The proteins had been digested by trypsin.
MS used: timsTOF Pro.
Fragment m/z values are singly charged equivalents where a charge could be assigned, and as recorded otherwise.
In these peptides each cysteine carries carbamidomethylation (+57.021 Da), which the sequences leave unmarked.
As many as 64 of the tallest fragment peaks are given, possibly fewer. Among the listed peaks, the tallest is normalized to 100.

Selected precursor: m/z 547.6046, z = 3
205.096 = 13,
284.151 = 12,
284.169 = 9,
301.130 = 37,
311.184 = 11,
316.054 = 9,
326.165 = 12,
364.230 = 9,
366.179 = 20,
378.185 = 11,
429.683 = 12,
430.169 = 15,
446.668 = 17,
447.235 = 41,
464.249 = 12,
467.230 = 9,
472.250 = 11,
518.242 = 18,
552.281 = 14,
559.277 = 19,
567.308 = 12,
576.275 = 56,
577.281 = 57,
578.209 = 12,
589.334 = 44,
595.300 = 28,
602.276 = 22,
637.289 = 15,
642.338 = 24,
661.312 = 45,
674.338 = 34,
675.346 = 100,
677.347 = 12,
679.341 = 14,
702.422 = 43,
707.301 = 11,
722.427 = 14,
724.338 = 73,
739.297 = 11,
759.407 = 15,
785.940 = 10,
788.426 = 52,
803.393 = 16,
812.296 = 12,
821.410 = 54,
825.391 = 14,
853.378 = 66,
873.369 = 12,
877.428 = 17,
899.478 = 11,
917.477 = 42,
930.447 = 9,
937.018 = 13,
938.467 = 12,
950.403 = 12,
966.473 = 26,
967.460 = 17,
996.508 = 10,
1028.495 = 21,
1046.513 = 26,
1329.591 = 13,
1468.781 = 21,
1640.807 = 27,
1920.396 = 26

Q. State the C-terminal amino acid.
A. K = lysine.

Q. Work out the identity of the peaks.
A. y3 (447.235); y4 (576.275); y5 (675.346); y6 (788.426); y7 (917.477); y8 (1046.513); b4 (464.249); b5 (595.300); b6 (724.338); b7 (853.378); b8 (966.473); y7-18 (899.478); y8-18 (1028.495); b5-18 (577.281); b6-17 (707.301); a8 (938.467); parent (1640.807); int HY (301.130); int VEH (366.179); int EHY (430.169)

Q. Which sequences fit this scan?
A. KFSTMEELVEHYK 99%

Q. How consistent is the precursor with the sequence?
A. Since the calculated m/z is 547.6045, the error works out to +0.2 ppm.

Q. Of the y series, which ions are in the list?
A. y3, y4, y5, y6, y7 and y8.

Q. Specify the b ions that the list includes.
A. b4, b5, b6, b7 and b8.

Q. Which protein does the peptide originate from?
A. SH2/SH3 adapter protein NCK1 (NCK1, P16333), residues 345 to 357.